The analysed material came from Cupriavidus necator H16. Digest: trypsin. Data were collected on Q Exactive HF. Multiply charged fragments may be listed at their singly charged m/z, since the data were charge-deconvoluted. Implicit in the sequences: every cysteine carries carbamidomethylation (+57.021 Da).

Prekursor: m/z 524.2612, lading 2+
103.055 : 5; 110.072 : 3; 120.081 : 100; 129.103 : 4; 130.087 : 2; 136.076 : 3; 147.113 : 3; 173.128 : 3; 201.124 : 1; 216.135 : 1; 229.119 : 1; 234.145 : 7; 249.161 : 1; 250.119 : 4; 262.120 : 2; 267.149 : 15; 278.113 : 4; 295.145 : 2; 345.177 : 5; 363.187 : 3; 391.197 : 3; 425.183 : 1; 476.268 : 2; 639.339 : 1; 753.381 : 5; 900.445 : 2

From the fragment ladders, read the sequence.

Precursor m/z 524.2612, charge 2+, neutral mass 1046.508 Da.

y-ion ladder, read starting at the C-terminus, from H2O plus a proton (19.018):
y1 147.113: +128.095 = K
y2 234.145: +87.032 = S
y3 363.187: +129.042 = E
y4 476.268: +113.081 = L/I
y5 639.339: +163.071 = Y
y6 753.381: +114.042 = N
y7 900.445: +147.064 = F
Remaining mass between the last y ion and MH+: 147.07 = F

So the match is FFNYLESK, and its mass works out to 1046.507 Da. These steps cannot tell L from I.

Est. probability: 0.99
Explained peaks: 120.081 is Imm-F; 129.103 is y1-H2O; 130.087 is y1-NH3; 136.076 is Imm-Y; 147.113 is y1; 216.135 is y2-H2O; 234.145 is y2; 250.119 is internal-NY-CO; 262.120 is internal-FN; 267.149 is a2; 278.113 is internal-NY; 295.145 is b2; 345.177 is y3-H2O; 363.187 is y3; 391.197 is internal-NYL; 425.183 is internal-FNY; 476.268 is y4; 639.339 is y5; 753.381 is y6; 900.445 is y7